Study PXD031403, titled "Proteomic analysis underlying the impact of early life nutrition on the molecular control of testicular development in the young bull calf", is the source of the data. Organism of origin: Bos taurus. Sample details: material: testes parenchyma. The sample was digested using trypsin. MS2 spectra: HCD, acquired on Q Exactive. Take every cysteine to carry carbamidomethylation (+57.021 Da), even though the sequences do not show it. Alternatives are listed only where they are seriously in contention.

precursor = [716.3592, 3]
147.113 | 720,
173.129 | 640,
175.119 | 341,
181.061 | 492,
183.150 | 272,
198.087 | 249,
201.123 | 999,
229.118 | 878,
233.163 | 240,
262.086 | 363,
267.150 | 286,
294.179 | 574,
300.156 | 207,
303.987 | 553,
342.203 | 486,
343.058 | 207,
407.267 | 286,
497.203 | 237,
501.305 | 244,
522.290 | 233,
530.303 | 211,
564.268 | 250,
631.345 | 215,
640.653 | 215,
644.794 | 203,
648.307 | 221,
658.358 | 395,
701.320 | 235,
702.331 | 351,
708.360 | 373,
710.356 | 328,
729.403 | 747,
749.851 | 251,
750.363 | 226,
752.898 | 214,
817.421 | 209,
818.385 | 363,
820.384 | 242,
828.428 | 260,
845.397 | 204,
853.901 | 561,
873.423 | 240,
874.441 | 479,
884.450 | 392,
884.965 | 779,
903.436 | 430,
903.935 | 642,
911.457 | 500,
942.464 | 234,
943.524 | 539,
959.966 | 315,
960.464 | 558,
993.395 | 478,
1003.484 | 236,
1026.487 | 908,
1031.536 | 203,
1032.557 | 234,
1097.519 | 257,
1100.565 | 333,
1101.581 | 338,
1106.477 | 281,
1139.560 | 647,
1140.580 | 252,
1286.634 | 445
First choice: DLLVAHNTWHSYQYMLR (high)
PTMs: none | Elemental formula: C98H143N27O26S | Error: +6.5 ppm | Bonds covered: 10 of 16 | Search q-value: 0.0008 | From protein: Putative phospholipase B-like 2 (PLBD2, Q2KIY5) | Residues: 256-272 | Measured neutral mass: 2146.056 Da | Order taken from the database: D1-L2, N7-W9, Q13-L16
Ion assignments:
175.119 → y1
201.123 → a2
229.118 → b2
342.203 → b3
631.345 → b6-H2O
710.356 → y5
749.851 → y11^2+
818.385 → y12^2+
845.397 → y13-NH3^2+
853.901 → y13^2+
873.423 → y6
903.436 → y14^2+
903.935 → y14^2+ iso1
942.464 → y7-H2O
959.966 → y15^2+
960.464 → y7
1097.519 → y8
Probable second peptide in the scan: RSPNELVDDLFK, 2+, precursor 716.88. Ions: y1 147.113, y2 294.179, y3 407.267, y4 522.290, b8 911.457, b9 1026.487, b11 1286.634